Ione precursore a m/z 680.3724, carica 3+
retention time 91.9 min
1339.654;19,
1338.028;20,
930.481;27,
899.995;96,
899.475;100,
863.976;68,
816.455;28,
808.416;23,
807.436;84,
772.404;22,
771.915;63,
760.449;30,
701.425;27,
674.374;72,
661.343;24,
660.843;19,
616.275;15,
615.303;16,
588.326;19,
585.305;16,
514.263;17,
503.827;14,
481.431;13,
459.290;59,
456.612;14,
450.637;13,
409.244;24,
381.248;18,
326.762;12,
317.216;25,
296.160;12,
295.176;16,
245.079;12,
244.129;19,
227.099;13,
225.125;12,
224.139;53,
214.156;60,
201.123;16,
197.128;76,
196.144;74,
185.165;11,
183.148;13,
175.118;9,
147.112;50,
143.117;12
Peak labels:
  147.11 y1
  214.16 a2
  224.14 b2-H2O
  225.13 b2-NH3
  295.18 b3-H2O
  296.16 b3-NH3
  317.22 y3
  409.24 b4-NH3
  459.29 y5
  514.26 int. LRDE
  588.33 y6
  660.84 b12-H2O^2
  661.34 b12-NH3^2
  674.37 precursor-H2O^3
  701.43 y7
  771.92 y14^2
  807.44 y15^2
  816.46 y8
  863.98 y16^2
  899.48 y17^2
  930.48 y9
Proposed sequence: QLALALRDEVNDLEAAGIK
Confidence: 99%
Error: -5.1 ppm; Intensity explained: 59%; Bonds covered: 11 of 18; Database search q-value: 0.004; Protein: 5-methyltetrahydropteroyltriglutamate--homocysteine methyltransferase (MET6, P05694); Location: 589-607; Organism: Saccharomyces cerevisiae; Precursor neutral mass: 2038.095 Da; Peptide ends: one end was not made by the enzyme; Residues the ladder does not order: Q1-L2, L6-V10, G17-I18

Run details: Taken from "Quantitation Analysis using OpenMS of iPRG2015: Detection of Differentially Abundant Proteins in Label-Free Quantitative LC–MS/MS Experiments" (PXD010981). The sample comes from Saccharomyces cerevisiae. Conditions of this sample: strain: S288c (ATCC 204508); material: tryptic digest of whole cells with spiked-in protein digests; spike-in mixture: sample 1. Peptides were produced with trypsin as the protease. The measurements used Q Exactive as the mass spectrometer and HCD for fragmentation.